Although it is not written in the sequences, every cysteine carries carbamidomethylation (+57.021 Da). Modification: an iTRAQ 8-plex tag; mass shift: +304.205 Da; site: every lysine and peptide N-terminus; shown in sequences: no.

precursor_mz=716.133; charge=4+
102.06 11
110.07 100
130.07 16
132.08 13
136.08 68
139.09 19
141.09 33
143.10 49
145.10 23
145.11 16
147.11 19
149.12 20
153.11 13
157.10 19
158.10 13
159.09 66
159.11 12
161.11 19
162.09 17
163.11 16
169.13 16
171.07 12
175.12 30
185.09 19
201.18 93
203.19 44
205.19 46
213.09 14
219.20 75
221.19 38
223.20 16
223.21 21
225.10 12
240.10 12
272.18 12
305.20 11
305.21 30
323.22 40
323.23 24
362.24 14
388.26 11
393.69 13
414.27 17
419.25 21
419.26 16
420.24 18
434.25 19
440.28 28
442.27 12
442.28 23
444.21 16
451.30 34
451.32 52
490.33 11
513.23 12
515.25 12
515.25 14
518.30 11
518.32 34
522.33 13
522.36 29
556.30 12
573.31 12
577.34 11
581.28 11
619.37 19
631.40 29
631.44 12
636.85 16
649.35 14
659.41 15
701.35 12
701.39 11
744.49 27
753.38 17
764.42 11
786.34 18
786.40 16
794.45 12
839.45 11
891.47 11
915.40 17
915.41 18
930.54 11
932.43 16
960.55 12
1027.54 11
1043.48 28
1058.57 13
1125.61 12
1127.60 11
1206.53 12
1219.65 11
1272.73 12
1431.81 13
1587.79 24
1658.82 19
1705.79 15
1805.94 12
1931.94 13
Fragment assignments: 451.32 [y1] | 522.36 [y2] | 659.41 [y3] | 960.55 [y6] | 1931.94 [y15] | 518.32 [b2] | 631.40 [b3] | 744.49 [b4] | 490.33 [a2] | 110.07 [immonium H] | 136.08 [immonium Y] | 159.09 [immonium W] | 305.21 [cleaved tag]
Peptide call: NVIIWGNHSSTQYPDVSHAK
Probability: 0.90
Other contenders: n/a
Chemical formula: C114[13C]14H197N35[15N]2O37
Theoretical neutral mass: 2860.5081 Da
Backbone bonds with an ion: 8 of 19
From protein: Malate dehydrogenase, cytoplasmic (MDH1, Q7YRU4)
Residues: 180-199
Measured neutral mass: 2860.503 Da

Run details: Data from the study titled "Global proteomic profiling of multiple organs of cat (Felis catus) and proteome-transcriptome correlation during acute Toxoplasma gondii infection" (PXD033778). Sample origin: Felis catus. Experimental condition: time: 7 days post-infection. Digested with trypsin. Acquisition was done on TripleTOF 5600.